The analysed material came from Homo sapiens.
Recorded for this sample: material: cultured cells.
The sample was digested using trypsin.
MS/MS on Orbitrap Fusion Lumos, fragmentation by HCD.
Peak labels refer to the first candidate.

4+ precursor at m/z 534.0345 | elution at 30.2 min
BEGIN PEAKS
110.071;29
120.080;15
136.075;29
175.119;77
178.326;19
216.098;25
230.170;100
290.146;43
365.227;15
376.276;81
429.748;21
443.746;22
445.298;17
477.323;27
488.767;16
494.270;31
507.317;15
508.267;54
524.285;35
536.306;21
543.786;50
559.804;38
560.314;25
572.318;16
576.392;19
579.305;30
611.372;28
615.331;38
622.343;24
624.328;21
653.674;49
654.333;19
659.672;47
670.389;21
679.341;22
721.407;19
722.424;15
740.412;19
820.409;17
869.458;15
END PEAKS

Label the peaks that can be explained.
y1	175.119
y2	290.146
y6^2	488.767
y7^2	524.285
y8^2	559.804
y9^2	624.328
b5^2	443.746
b6^2	508.267
b7^2	543.786
b8^2	579.305
b10^2	679.341
b11^3	572.318
b12^3	615.331
b13^3	653.674
b3-NH3	611.372
b4-NH3	740.412
b5-NH3	869.458
cleaved tag	230.170

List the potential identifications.
(+229.16)-RLEEEEAAAEK(+229.16)EDR
Conf.: high, 99%
Other contenders: none close

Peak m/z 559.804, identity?
m/z 559.804 represents y8^2, namely the last 8 residues (AAAEKEDR), charge 2+.

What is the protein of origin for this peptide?
28S rRNA (uridine-N(3))-methyltransferase (SPOUT1, Q5T280), residues 56 to 69.

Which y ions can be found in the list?
y1, y2, y6, y7, y8 and y9.

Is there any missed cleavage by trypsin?
2; cleavage was missed after R1 and K11.